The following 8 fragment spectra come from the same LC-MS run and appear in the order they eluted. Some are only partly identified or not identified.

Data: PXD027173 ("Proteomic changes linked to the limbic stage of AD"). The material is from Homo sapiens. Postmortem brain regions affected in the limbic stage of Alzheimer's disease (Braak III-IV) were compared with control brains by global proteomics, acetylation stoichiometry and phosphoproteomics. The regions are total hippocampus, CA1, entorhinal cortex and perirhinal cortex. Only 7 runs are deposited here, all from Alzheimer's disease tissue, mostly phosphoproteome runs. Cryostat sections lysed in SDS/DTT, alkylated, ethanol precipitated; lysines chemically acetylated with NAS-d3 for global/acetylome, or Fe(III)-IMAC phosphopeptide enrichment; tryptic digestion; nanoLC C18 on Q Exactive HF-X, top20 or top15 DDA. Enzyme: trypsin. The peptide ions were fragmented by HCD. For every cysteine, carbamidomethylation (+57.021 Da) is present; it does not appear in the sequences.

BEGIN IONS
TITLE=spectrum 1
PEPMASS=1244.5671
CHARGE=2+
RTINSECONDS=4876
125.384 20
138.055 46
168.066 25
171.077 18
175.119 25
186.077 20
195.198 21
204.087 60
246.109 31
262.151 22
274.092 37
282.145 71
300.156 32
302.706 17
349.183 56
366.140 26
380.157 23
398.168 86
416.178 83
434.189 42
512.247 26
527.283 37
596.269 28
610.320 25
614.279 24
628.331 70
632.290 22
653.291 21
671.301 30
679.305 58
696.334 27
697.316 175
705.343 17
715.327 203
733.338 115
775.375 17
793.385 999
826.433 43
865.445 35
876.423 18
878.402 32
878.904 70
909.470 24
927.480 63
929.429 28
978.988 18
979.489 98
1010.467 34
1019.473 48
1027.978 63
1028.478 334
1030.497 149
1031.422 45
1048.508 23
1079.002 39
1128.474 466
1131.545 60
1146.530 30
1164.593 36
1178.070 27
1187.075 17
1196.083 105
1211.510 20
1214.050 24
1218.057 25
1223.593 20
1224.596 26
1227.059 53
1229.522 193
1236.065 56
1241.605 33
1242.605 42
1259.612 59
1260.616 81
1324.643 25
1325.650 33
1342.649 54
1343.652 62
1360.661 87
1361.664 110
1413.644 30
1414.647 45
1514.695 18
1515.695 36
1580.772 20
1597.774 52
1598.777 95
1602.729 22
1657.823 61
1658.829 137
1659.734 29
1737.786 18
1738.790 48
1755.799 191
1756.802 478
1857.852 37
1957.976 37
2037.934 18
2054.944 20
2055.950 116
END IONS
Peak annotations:
y1 175.12
y2 262.15
y3 349.18
y4 512.25
y6 696.33
y7 793.39
y9 1031.42
y10 1128.47
y11 1229.52
y13 1413.64
y14 1514.70
y17 1755.80
y17++ 878.40
y20 2054.94
y20++ 1027.98
b3 246.11
b5 434.19
b7 632.29
b8 733.34
b13 1146.53
b14 1259.61
b15 1360.66
y6-NH3 679.31
y7-H2O 775.38
y8-H3PO4 876.42
y10-H3PO4 1030.50
y11-H3PO4 1131.55
y11-H2O 1211.51
y17-H3PO4 1657.82
y17-H2O 1737.79
y20-NH3 2037.93
y20-H3PO4++ 978.99
y20-NH3++ 1019.47
b5-H2O 416.18
b7-H2O 614.28
b8-H2O 715.33
b14-H2O 1241.61
b15-H2O 1342.65
b18-H3PO4 1597.77
a8 705.34
precursor-NH3++ 1236.07
int(PPS) 282.15
int(TPT) 300.16
int(PGSTAI) 527.28
b14-H2O isotope 1242.61
b14 isotope 1260.62
b15-H2O isotope 1343.65
b15 isotope 1361.66
y13 isotope 1414.65
b18-H3PO4 isotope 1598.78
Ranked matches:
  SGTSTPTTPGSTAITPGT[+79.9663]PPSYSSR (very high)
Elemental formula: C101H163N28O43P | From protein: Microtubule-associated protein 2 (MAP2, P11137)

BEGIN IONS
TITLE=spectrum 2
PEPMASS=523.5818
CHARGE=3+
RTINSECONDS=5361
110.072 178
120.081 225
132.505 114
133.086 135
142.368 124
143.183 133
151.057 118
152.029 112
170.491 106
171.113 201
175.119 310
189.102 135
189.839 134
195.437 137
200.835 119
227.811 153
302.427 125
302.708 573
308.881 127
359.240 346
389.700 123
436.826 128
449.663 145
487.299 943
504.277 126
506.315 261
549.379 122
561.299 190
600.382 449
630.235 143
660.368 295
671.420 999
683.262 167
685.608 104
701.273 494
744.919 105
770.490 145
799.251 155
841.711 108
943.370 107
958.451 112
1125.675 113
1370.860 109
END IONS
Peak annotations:
y1 175.12
y3 359.24
y4 487.30
y5 600.38
y6 671.42
y7 770.49
b7 799.25
b6-H3PO4 630.24
b7-H3PO4 701.27
int(AV) 171.11
Ranked matches:
  T[+79.9663]DSQSEAVAIQAIR (low)
  TDSQS[+79.9663]EAVAIQAIR (very low)
  TDS[+79.9663]QSEAVAIQAIR (very low)
These differ only in where the modification sits.
From protein: Arf-GAP with GTPase, ANK repeat and PH domain-containing protein 2 (AGAP2, Q99490)

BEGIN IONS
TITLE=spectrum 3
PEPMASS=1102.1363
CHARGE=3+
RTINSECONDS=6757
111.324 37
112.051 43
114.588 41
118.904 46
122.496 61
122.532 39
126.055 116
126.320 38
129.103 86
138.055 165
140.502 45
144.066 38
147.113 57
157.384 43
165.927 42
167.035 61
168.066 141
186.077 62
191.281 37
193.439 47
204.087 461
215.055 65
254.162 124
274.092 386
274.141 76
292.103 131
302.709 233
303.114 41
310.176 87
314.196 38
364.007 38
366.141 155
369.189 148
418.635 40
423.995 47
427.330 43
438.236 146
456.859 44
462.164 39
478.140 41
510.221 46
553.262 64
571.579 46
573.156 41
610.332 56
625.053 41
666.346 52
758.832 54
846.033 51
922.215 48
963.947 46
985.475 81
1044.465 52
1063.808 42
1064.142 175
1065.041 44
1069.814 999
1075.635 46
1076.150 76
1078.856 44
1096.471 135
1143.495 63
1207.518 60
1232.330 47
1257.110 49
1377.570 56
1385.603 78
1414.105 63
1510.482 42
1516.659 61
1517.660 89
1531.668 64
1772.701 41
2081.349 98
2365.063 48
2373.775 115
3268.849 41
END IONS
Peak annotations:
y1 147.11
y2 310.18
y4 438.24
b2 254.16
b3 369.19
b5 610.33
b8 985.48
b13 1516.66
b13++ 758.83
y1-H2O 129.10
precursor-NH3+++ 1096.47
b13 isotope 1517.66
Ranked matches:
  RPDIQYPDATDEDITSHMES[+79.9663]EELNGAYK (low)
  RPDIQYPDATDEDITS[+79.9663]HMESEELNGAYK (very low)
  RPDIQYPDATDEDIT[+79.9663]SHMESEELNGAYK (very low)
These differ only in where the modification sits.
From protein: Osteopontin (SPP1, P10451)

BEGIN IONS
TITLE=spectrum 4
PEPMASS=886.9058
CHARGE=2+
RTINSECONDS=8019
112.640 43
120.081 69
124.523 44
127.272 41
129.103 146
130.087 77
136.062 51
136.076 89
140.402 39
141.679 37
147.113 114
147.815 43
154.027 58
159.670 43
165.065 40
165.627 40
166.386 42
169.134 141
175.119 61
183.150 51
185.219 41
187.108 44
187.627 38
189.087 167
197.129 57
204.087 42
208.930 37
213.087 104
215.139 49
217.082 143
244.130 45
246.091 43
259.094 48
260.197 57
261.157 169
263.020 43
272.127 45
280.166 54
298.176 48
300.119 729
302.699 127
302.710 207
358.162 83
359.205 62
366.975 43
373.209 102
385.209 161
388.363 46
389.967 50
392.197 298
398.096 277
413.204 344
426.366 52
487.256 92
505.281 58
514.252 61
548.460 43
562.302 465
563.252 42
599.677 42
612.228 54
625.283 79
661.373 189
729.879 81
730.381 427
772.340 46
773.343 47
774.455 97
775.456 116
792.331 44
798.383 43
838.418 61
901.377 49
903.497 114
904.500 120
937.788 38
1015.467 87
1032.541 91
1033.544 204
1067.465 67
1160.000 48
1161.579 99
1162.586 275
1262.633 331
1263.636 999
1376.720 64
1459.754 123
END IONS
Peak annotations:
y1 147.11
y2 261.16
y3 392.20
y4 505.28
y5 562.30
y6 661.37
y7 774.46
y8 903.50
y9 1032.54
y10 1161.58
y11 1262.63
b2 217.08
b3 398.10
b5 612.23
y1-H2O 129.10
y1-NH3 130.09
y2-NH3 244.13
y13-H3PO4++ 729.88
b3-H3PO4 300.12
b4-H3PO4 413.20
b5-H3PO4 514.25
b7-H3PO4 772.34
b8-H3PO4 901.38
a2 189.09
int(IT-H2O) 197.13
int(IT) 215.14
int(MN) 246.09
int(EE) 259.09
y8 isotope 904.50
Ranked matches:
  SET[+79.9663]ITEEELVGLMNK (very high)
Elemental formula: C71H122N17O31PS | From protein: Carbonyl reductase [NADPH] 1 (CBR1, P16152)

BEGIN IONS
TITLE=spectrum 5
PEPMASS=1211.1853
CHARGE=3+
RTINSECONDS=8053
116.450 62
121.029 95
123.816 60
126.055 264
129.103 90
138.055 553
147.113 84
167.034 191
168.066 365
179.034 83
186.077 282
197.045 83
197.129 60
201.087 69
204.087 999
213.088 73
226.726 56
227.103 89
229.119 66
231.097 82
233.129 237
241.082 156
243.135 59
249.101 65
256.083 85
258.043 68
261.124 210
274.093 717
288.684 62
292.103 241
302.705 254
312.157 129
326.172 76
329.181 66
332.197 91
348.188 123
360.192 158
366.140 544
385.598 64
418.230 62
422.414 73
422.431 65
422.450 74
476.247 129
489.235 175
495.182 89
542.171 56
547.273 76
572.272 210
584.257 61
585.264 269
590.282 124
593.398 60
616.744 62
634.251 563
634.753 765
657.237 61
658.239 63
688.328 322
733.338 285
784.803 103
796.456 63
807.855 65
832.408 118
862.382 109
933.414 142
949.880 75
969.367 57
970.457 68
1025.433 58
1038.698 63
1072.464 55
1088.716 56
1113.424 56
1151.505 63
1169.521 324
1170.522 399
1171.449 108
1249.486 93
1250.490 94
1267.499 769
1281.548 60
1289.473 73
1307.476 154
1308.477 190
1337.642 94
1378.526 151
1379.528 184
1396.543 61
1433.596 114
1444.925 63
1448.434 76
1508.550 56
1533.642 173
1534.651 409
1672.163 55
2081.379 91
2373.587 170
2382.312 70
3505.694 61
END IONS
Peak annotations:
y1 147.11
y4 348.19
y6 476.25
y8 688.33
y11 969.37
y13 1113.42
y15 1267.50
y15++ 634.25
y16 1396.54
b8 970.46
b13 1533.64
y1-H2O 129.10
y14-H3PO4 1072.46
y15-H3PO4 1169.52
y15-H2O 1249.49
y15-H3PO4++ 585.26
y16-H2O 1378.53
b10-H2O 1170.52
int(PLD) 326.17
int(PYV) 360.19
int(PYVE) 489.24
int(PLDEE) 584.26
int(PYVET) 590.28
y15++ isotope 634.75
y15-H2O isotope 1250.49
y16-H2O isotope 1379.53
Ranked matches:
  LIPLDEECSMDETPYVETLEPGGSGGS[+79.9663]PDGAGGSK (high)
Elemental formula: C148H232N37O63PS2 | From protein: Serine/threonine-protein phosphatase 1 regulatory subunit 10 (PPP1R10, Q96QC0)

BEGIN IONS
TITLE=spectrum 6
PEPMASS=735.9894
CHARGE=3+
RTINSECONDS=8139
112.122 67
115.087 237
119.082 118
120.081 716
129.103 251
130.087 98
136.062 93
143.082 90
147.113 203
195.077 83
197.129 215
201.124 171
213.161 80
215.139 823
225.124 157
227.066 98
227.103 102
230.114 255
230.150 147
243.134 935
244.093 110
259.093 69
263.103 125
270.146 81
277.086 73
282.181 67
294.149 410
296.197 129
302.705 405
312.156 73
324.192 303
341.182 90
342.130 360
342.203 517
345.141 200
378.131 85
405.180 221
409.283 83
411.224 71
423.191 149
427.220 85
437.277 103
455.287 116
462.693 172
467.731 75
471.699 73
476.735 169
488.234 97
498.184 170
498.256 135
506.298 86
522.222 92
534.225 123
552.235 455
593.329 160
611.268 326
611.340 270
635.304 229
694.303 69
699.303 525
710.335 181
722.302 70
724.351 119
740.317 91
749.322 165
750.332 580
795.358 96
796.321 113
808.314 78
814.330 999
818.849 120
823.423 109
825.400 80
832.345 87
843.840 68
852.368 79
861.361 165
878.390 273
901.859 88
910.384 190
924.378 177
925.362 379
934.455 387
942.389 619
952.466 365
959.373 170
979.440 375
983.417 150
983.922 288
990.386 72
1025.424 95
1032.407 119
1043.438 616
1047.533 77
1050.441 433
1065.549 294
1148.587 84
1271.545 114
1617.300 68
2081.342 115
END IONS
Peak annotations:
y1 147.11
y2 294.15
y3 423.19
y4 552.24
y5 699.30
y6 814.33
y7 942.39
y7++ 471.70
y8 1043.44
y8++ 522.22
y10 1271.55
y12++ 749.32
b2 243.13
b3 342.20
b4 455.29
b9 1050.44
y1-H2O 129.10
y1-NH3 130.09
y2-CH4SO 230.15
y3-H2O 405.18
y4-CH4SO 488.23
y4-H2O 534.23
y5-CH4SO 635.30
y6-CH4SO 750.33
y6-H2O 796.32
y7-CH4SO 878.39
y7-H2O 924.38
y7-NH3 925.36
y7-H2O++ 462.69
y8-CH4SO 979.44
y8-H2O 1025.42
y12-H2O++ 740.32
b2-H2O 225.12
b3-H2O 324.19
b4-H2O 437.28
b6-H3PO4 611.34
b9-H3PO4 952.47
b10-H3PO4 1065.55
a2 215.14
int(LS) 201.12
int(LV) 213.16
int(PE) 227.10
int(TQ) 230.11
int(QD) 244.09
int(EE) 259.09
int(DF) 263.10
int(EM[+15.9949]) 277.09
int(PED) 342.13
int(TQD) 345.14
imm F 120.08
Ranked matches:
  ELVLSS[+79.9663]PEDLTQDFEEM[+15.9949]K (high)
  ELVLS[+79.9663]SPEDLTQDFEEM[+15.9949]K (very low)
These differ only in where the modification sits.
Elemental formula: C91H145N20O39PS | From protein: Microtubule-associated protein 1A (MAP1A, P78559)

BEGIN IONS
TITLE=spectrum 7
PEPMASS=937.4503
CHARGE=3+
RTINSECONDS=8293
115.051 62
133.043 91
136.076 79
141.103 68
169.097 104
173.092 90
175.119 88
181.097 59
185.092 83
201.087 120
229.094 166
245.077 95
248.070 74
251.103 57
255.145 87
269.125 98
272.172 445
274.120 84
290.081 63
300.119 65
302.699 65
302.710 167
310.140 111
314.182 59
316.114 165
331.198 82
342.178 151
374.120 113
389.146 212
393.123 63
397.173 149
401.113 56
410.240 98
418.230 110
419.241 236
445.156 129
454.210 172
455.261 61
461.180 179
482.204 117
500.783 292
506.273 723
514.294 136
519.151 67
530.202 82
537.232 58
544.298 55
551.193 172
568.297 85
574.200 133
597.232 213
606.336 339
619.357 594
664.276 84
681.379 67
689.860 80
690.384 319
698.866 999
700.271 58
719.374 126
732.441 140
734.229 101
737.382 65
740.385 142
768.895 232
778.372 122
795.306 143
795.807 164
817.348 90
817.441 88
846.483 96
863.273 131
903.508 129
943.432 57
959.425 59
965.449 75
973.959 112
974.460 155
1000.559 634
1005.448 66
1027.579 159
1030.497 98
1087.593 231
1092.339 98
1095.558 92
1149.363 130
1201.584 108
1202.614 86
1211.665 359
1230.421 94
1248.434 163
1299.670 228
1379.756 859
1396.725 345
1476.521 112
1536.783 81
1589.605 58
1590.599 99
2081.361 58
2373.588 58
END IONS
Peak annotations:
y3 331.20
y4 418.23
y9 817.44
y11 1027.58
y11++ 514.29
y13 1211.67
y13++ 606.34
y15 1379.76
y15++ 690.38
b4 482.20
b5 597.23
y15-H2O++ 681.38
b9-H3PO4 959.43
a2 181.10
a4 454.21
Ranked matches:
  [-17.0265]-QPSWDPS[+79.9663]PVSSTVPAPSPLSAAAVSPSK (moderate)
  [-17.0265]-QPSWDPSPVS[+79.9663]STVPAPSPLSAAAVSPSK (very low)
  [-17.0265]-QPSWDPSPVSS[+79.9663]TVPAPSPLSAAAVSPSK (very low)
These differ only in where the modification sits.
From protein: Reticulon-4 (RTN4, Q9NQC3)

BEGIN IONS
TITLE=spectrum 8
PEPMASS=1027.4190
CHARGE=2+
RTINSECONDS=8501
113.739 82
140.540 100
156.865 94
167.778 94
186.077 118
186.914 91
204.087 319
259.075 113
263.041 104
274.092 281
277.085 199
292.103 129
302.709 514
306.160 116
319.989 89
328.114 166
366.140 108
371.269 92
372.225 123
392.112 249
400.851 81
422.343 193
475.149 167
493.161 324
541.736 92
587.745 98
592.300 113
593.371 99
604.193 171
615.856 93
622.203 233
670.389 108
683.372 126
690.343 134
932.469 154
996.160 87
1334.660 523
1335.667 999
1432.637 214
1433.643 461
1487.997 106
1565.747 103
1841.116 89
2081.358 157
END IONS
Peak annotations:
y2 306.16
y12 1432.64
b2 277.09
b3 392.11
b4 493.16
b5 622.20
y6-H3PO4 690.34
y8-H3PO4 932.47
y12-H3PO4 1334.66
b2-H2O 259.08
b3-CH4SO 328.11
b4-H2O 475.15
b5-H2O 604.19
Ranked matches:
  M[+15.9949]EDTEPFSAELLS[+79.9663]AMMR (high)
Elemental formula: C82H133N20O33PS3 | From protein: Guanine nucleotide-binding protein G(o) subunit alpha (GNAO1, P09471)